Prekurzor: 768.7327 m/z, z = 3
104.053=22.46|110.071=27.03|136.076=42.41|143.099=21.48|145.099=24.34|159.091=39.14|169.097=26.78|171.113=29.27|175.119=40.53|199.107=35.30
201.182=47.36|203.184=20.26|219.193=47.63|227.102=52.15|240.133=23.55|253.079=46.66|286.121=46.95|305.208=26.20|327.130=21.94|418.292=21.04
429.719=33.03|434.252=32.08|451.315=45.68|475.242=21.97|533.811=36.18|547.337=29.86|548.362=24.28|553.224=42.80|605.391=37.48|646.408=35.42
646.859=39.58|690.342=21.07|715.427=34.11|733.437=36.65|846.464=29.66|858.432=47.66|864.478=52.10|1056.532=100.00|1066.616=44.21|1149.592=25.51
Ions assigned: y1 +R at 175.119, y6 at 690.342, y8 +PA at 858.432, y8++ at 429.719, y10 +PT at 1056.532, b1 +[iTRAQ8plex]-E at 434.252, b2 +L at 547.337, b3 +V at 646.408, b4 +S at 733.437, b5 +M at 864.478, b8 +PMG at 1149.592, b4-H2O at 715.427, b5-H2O at 846.464, int PMG at 286.121, imm M at 104.053
Suggested sequence: [iTRAQ8plex]-ELVSMPMGVPTPASIDEAR, 0.99
Mass error: -2.0 ppm
Intensity explained: 41%
Cleavages seen: 10 of 18
Stretches of unproven order: P6-G8, P10-T11, P12-A13, S14-A18

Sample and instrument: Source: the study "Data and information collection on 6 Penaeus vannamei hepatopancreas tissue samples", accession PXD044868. In terms of species, the sample is from Penaeus vannamei. Sample conditions: material: hepatopancreas; treatment: white spot syndrome virus infection; time: 12 h post infection. The digest was prepared with trypsin. Mass spectrometer used: Q Exactive HF.